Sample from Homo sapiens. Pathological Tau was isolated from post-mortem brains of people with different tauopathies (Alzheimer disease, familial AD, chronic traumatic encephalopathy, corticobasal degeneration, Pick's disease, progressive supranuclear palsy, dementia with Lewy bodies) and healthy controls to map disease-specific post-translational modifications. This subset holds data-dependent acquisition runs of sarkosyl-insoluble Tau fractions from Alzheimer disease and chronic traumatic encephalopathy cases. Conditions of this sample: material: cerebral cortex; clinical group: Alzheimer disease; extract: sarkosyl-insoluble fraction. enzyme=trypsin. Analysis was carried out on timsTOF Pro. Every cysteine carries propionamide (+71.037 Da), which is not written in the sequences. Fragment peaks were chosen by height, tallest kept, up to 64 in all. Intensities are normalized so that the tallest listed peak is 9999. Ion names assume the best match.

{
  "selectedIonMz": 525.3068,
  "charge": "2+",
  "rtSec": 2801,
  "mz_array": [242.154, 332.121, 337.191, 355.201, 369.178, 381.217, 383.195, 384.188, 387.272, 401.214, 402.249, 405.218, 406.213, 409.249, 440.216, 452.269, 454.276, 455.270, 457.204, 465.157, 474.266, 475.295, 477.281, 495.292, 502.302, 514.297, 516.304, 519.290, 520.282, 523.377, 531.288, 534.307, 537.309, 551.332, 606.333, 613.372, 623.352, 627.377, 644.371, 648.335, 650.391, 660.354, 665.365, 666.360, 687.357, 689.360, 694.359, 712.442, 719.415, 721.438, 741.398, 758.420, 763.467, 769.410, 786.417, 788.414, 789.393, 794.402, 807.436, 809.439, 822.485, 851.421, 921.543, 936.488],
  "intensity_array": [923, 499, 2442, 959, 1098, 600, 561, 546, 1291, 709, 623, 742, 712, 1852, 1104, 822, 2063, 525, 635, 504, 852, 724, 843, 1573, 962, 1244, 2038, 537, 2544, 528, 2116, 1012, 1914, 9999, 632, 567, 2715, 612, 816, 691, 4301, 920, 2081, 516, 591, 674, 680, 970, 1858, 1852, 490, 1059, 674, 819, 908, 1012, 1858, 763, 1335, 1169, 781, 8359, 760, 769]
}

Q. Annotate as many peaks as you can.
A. y3 409.249, y4 537.309, y5 650.391, y6 763.467, y8 921.543, y4-NH3 520.282, y8-H2O 2+ 452.269, b4-NH3 383.195, b5-H2O 495.292, b6-H2O 623.352, b7-H2O 786.417, precursor-H2O 2+ 516.304, LQY internal 405.218

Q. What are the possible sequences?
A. QGTILQYVK
Estimated confidence: secure

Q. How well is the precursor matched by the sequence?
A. The calculated value is m/z 525.3031, and the resulting error is +7.0 ppm.

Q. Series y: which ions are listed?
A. y3, y4, y5, y6 and y8.

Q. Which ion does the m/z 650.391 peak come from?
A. The peak at m/z 650.391 comes from y5, that is, the last 5 residues (LQYVK), charge 1+.

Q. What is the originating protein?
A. Cytoplasmic FMR1-interacting protein 1 (CYFIP1, Q7L576), residues 942 to 950; it is shared, with other genes numbering 1.